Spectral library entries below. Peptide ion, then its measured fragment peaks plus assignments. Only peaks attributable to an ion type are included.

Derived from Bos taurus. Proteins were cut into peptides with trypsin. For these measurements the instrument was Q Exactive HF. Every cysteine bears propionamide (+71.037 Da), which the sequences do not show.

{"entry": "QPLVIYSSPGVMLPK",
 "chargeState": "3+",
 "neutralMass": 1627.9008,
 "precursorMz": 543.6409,
 "peaks": {"129.102": [46, "y1-H2O"], "130.086": [14, "y1-NH3"], "136.076": [100, "imm. Y"], "147.113": [23, "y1"], "155.081": [16, "int PG"], "157.097": [8, "int GV"], "185.165": [22, "int LV-CO"], "208.108": [7, "b2-H2O"], "211.144": [12, "int PL"], "213.160": [10, "int LV"], "226.118": [12, "b2"], "226.155": [15, "y2-H2O"], "244.165": [53, "y2"], "254.149": [17, "int PGV"], "288.137": [10, "int GVM"], "294.178": [8, "y5(2+)"], "310.211": [9, "int PLV"], "357.249": [13, "y3"], "371.220": [79, "y7(2+)"], "385.190": [29, "int PGVM"], "420.260": [19, "b4-H2O"], "421.247": [44, "b4-NH3"], "438.272": [9, "b4"], "470.282": [13, "y4-H2O"], "488.287": [11, "y4"], "498.274": [29, "int PGVML"], "533.345": [20, "b5-H2O"], "534.328": [24, "b5-NH3"], "551.356": [17, "b5"], "644.379": [35, "y6"], "696.411": [9, "b6-H2O"], "741.433": [51, "y7"], "783.450": [7, "b7-H2O"], "828.464": [10, "y8"], "915.509": [10, "y9"]}}
Posterior probability: 99%

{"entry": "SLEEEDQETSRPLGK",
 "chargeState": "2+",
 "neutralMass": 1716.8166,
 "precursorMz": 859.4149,
 "peaks": {"173.129": [100, "a2"], "201.123": [68, "b2"], "259.094": [34, "int EE"], "330.166": [40, "b3"], "414.271": [58, "y4"], "588.251": [32, "b5"], "694.834": [47, "y12(2+)"], "758.448": [34, "y7"], "850.898": [45, "precursor-NH3(2+)"], "887.486": [48, "y8"], "1130.587": [63, "y10"], "1259.625": [67, "y11"]}}
Posterior probability: 99%

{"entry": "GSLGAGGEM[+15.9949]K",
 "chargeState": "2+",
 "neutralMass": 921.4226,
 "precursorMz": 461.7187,
 "peaks": {"84.045": [11, "imm. E-H2O"], "84.081": [22, "imm. K-NH3"], "86.097": [100, "imm. L/I"], "102.055": [7, "imm. E"], "129.103": [34, "y1-H2O"], "130.087": [13, "y1-NH3"], "145.061": [5, "b2"], "147.113": [20, "y1"], "240.134": [14, "b3-H2O"], "258.146": [5, "b3"], "294.148": [7, "y2"], "297.156": [4, "b4-H2O"], "315.167": [6, "b4"], "389.689": [4, "y8(2+)"], "452.712": [6, "precursor-H2O(2+)"], "473.235": [6, "y5-CH4SO"], "537.235": [11, "y5"], "544.270": [4, "y6-CH4SO"], "601.296": [12, "y7-CH4SO"], "608.274": [6, "y6"], "665.293": [22, "y7"]}}
Posterior probability: 99%

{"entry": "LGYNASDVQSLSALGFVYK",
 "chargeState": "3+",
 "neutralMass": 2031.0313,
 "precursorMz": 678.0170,
 "peaks": {"147.113": [33, "y1"], "304.164": [21, "int GFV"], "310.176": [43, "y2"], "409.245": [15, "y3"], "519.249": [17, "b5"], "556.311": [14, "y4"], "613.334": [71, "y5"], "721.316": [39, "b7"], "726.417": [41, "y6"], "797.462": [44, "y7"], "884.487": [100, "y8"], "1017.465": [16, "b10-H2O"], "1035.478": [15, "b10"], "1084.603": [23, "y10"]}}
Posterior probability: 99%

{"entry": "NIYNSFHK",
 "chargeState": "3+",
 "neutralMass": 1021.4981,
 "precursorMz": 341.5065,
 "peaks": {"84.081": [19, "imm. K-NH3"], "86.097": [47, "imm. L/I"], "87.056": [28, "a1"], "110.071": [22, "imm. H"], "120.081": [21, "imm. F"], "129.102": [8, "y1-H2O"], "130.086": [5, "y1-NH3"], "136.076": [100, "imm. Y"], "147.113": [11, "y1"], "200.139": [39, "a2"], "211.107": [5, "b2-NH3"], "228.133": [5, "b2"], "259.640": [7, "y4(2+)"], "266.160": [11, "y2-H2O"], "278.114": [7, "int YN"], "284.171": [16, "y2"], "285.134": [6, "int FH"], "307.655": [4, "y5-H2O(2+)"], "308.148": [25, "y5-NH3(2+)"], "316.661": [26, "y5(2+)"], "372.165": [5, "int SFH"], "389.186": [5, "y6-H2O(2+)"], "389.680": [11, "y6-NH3(2+)"], "398.192": [36, "y6(2+)"], "431.238": [7, "y3"], "486.206": [4, "int NSFH"], "500.260": [3, "y4-H2O"], "518.270": [21, "y4"], "614.307": [3, "y5-H2O"], "615.291": [9, "y5-NH3"], "632.313": [17, "y5"], "795.371": [3, "y6"]}}
Posterior probability: 99%